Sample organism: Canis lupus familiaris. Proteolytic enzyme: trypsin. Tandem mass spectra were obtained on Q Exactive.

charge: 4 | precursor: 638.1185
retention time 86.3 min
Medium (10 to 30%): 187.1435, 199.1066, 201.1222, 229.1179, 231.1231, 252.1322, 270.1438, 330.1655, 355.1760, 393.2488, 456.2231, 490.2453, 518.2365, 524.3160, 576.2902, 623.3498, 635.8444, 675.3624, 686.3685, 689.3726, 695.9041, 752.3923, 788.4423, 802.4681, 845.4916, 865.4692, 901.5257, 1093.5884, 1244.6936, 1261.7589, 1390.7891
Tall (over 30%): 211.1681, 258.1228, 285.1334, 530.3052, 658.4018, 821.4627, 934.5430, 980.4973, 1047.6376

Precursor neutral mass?
2548.445 Da, obtained as 4 × (m/z − 1.00728).

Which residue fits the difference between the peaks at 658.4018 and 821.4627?
Taking the difference yields 163.0609, in agreement with tyrosine (Y), residue mass 163.0633.

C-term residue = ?
Lysine, symbol K.

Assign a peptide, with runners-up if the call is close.
TPAWYLKSIVETILIYKHFVK
Estimated confidence: confident
Other contenders: none

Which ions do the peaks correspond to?
199.1066 (b(2)) | 201.1222 (internal-SI) | 229.1179 (internal-VE) | 252.1322 (b(3)-H2O) | 258.1228 (internal-AW) | 270.1438 (b(3)) | 285.1334 (internal-HF) | 330.1655 (internal-VET) | 355.1760 (internal-PAW) | 393.2488 (y(3)) | 456.2231 (b(4)) | 518.2365 (internal-PAWY) | 524.3160 (y(8)++) | 530.3052 (y(4)) | 576.2902 (internal-YKHF) | 635.8444 (b(11)-H2O++) | 658.4018 (y(5)) | 686.3685 (b(12)-H2O++) | 695.9041 (y(11)++) | 821.4627 (y(6)) | 845.4916 (y(14)++) | 934.5430 (y(7)) | 1047.6376 (y(8)) | 1261.7589 (y(10)) | 1390.7891 (y(11))

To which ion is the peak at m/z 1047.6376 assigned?
For m/z 1047.6376, the assignment is y(8): the last 8 residues (LIYKHFVK), charge 1+.